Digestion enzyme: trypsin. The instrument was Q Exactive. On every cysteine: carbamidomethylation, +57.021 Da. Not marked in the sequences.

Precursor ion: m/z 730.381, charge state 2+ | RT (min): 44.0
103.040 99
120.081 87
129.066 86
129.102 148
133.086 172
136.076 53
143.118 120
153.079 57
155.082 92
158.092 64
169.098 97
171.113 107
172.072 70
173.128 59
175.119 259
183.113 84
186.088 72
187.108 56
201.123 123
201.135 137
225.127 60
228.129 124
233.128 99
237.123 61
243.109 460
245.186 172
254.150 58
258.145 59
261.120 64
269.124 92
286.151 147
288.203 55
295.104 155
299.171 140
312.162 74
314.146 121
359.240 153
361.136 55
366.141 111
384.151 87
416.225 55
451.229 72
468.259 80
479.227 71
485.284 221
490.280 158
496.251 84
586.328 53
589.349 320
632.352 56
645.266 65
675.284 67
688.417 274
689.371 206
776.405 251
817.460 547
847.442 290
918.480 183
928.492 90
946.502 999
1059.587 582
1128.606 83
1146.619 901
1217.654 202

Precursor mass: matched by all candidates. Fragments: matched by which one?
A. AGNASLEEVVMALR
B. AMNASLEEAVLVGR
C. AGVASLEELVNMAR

A. Tally of matched b and y ions: 14 for A, 1 for B and 3 for C.

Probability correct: 99%
Peak labels: b2 (129.066) | y1-NH3 (158.092) | internal GN (172.072) | internal SL-CO (173.128) | y1 (175.119) | internal SL-H2O (183.113) | internal NA (186.088) | internal SL (201.123) | b3 (243.109) | a4 (286.151) | y2 (288.203) | b4 (314.146) | y3 (359.240) | b5-NH3 (384.151) | y4 (490.280) | b6-H2O (496.251) | y5 (589.349) | y6 (688.417) | y7 (817.460) | y8-H2O (928.492) | y8 (946.502) | y9 (1059.587) | y10-H2O (1128.606) | y10 (1146.619) | y11 (1217.654)